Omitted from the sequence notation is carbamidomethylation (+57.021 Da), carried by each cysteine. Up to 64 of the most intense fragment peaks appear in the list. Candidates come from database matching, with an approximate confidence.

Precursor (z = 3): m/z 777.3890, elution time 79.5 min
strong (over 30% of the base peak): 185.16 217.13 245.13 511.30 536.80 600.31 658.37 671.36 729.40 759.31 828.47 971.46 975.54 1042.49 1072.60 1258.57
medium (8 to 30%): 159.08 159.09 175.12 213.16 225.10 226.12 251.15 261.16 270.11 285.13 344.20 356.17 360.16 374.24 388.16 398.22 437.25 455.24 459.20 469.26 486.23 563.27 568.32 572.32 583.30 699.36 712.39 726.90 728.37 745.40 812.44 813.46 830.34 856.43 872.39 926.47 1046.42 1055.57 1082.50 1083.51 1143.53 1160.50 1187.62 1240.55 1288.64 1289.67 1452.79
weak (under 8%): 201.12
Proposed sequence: VISHYAGQDATDPFVAFHINK
Confidence: almost certain
Chemical formula: C107H156N28O31
Share of listed intensity explained: 79%
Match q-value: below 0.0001
From protein: Acyl-CoA (8-3)-desaturase (FADS1, O60427)
Position in protein: 58-78
Taxon: Homo sapiens
Measured neutral mass: 2329.145 Da
Residues the ladder does not order: V1-I2, S3-H4, N20-K21
Ions assigned: 261.16 = y2, 374.24 = y3, 511.30 = y4, 658.37 = y5, 729.40 = y6, 828.47 = y7, 975.54 = y8, 1072.60 = y9, 536.80 = y9++, 1187.62 = y10, 213.16 = b2, 437.25 = b4, 600.31 = b5, 671.36 = b6, 728.37 = b7, 856.43 = b8, 971.46 = b9, 486.23 = b9++, 1042.49 = b10, 1258.57 = b12, 1055.57 = y9-NH3, 563.27 = b11-H2O++, 1240.55 = b12-H2O, 1083.51 = b20-H2O++, 185.16 = a2, 201.12 = internal IS, 217.13 = internal PF-CO, 225.10 = internal SH, 245.13 = internal PF, 251.15 = internal HI, 285.13 = internal FH, 344.20 = internal PFV, 356.17 = internal AFH, 360.16 = internal DPF, 388.16 = internal SHY, 398.22 = internal FHI, 455.24 = internal VAFH, 459.20 = internal SHYA, 469.26 = internal AFHI, 699.36 = internal PFVAFH

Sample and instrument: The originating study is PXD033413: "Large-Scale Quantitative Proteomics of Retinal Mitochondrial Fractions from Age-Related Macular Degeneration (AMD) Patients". Sample from Homo sapiens. Experimental condition: material: retinal pigment epithelium, organelle-enriched fraction; clinical group: early AMD (Minnesota Grading System stage 2). Protease: trypsin. Measured on Orbitrap Fusion Lumos.